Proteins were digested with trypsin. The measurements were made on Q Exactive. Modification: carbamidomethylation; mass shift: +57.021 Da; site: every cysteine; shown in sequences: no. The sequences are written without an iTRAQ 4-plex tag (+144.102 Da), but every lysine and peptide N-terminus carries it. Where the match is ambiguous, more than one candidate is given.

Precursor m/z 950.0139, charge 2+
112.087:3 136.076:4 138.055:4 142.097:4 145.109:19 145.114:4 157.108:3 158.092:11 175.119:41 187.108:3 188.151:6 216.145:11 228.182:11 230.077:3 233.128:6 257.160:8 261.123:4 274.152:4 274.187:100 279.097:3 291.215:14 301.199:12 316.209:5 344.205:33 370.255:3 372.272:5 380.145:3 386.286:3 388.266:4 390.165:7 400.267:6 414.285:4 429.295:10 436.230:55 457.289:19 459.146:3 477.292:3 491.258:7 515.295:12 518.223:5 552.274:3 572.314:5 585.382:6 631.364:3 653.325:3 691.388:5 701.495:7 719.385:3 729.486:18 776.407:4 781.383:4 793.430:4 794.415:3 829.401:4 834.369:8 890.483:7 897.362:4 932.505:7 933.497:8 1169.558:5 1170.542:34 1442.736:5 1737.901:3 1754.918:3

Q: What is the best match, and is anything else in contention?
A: AQLKPYEQTYDVR [confident, 99%]

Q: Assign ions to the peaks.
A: y1 = 175.119 | y2 = 274.187 | y4 = 552.274 | y5 = 653.325 | y6 = 781.383 | y9 = 1170.542 | y10 = 1442.736 | b1 = 216.145 | b2 = 344.205 | b3 = 457.289 | b4 = 729.486 | y1-H2O = 157.108 | y1-NH3 = 158.092 | y2-NH3 = 257.160 | a1 = 188.151 | a2 = 316.209 | a3 = 429.295 | a4 = 701.495 | int PY-CO = 233.128 | int PY = 261.123 | int YD = 279.097 | int KP = 370.255 | int TYD = 380.145 | int LK = 386.286 | int PYE = 390.165 | int PYEQ = 518.223 | imm R-NH3 = 112.087 | imm Y = 136.076 | whole tag = 145.109

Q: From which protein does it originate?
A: Sperm-associated microtubule inner protein 5 (Spmip5, Q9CQT6), residues 147 to 159.

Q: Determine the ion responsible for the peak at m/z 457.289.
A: Peak at m/z 457.289, assigned b3: the first 3 residues (AQL), charge 1+.

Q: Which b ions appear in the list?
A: b1, b2, b3 and b4.

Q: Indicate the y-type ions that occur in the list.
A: y1, y2, y4, y5, y6, y9 and y10.